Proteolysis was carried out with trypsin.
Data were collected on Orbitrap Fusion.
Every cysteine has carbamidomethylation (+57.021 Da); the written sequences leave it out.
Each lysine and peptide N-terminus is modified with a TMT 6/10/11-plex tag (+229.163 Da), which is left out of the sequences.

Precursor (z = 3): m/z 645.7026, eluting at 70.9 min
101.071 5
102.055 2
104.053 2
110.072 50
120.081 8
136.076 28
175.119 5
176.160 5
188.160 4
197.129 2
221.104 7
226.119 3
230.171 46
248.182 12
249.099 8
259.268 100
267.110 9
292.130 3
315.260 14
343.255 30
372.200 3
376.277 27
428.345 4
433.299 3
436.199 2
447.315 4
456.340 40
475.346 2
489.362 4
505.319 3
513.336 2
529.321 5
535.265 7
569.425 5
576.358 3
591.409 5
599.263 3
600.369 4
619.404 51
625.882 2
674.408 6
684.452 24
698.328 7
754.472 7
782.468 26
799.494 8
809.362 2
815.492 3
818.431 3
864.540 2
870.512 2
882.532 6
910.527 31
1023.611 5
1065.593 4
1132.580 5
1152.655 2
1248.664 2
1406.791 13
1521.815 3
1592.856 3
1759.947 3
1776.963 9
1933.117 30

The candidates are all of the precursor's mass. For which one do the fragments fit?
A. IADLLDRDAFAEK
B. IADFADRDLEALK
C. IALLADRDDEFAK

Which one? A, IADLLDRDAFAEK. Number of matched b and y ions: 10 for A, 7 for B and 5 for C.

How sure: confident, 99%
Peak assignments: imm(E) (102.055), imm(F) (120.081), cleaved tag (230.171), a1 (315.260), b1 (343.255), y1 (376.277), y2 (505.319), b3 (529.321), y3 (576.358), b6 (870.512), y7 (1065.593), y10 (1406.791), y11 (1521.815), y12 (1592.856)